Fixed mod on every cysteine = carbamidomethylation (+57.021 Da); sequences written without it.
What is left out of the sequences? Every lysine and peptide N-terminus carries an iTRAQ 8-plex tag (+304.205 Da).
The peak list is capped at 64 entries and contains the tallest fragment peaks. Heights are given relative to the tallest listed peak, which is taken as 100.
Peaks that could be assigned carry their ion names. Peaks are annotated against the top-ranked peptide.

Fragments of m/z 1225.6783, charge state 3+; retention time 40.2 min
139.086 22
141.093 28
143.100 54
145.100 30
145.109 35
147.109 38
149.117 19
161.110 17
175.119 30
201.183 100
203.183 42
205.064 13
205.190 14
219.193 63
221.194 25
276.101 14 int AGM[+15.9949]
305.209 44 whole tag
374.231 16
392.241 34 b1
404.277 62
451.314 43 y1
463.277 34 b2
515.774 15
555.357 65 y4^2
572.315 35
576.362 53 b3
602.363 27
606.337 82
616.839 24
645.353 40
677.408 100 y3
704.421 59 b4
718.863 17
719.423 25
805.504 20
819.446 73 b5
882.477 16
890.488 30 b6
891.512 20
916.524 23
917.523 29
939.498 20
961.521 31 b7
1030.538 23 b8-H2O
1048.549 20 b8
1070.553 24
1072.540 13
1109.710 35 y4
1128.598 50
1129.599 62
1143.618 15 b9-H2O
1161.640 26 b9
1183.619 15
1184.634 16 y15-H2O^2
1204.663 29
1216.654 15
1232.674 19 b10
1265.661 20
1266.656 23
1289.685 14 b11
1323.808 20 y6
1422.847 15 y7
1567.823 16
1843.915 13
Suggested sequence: SALQN[+0.9840]AASIAGM[+15.9949]VLTTECIVVDKPEK
How sure: 99%
Mods: deamidation on N5 and oxidation on M12
Molecular formula: C138[13C]21H272N39[15N]3O51S2
Calculated mass: 3674.0039 Da
Share of listed intensity explained: 38%
Bond coverage: 16 of 25

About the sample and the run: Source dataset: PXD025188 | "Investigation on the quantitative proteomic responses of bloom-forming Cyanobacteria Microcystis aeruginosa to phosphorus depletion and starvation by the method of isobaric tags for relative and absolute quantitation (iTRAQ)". The origin of the sample is Microcystis aeruginosa. Experimental condition: strain: FACHB-905; material: cells; medium: BG-11 with varied phosphorus; time: 7 days; mixed conditions: phosphorus 5.4 mg/L (2 replicates), 0.054 mg/L (3 replicates), 0 mg/L (3 replicates); fraction: SCX fraction 9. Protease for the digest: trypsin. Instrument used: Q Exactive HF. Fragmentation used: HCD.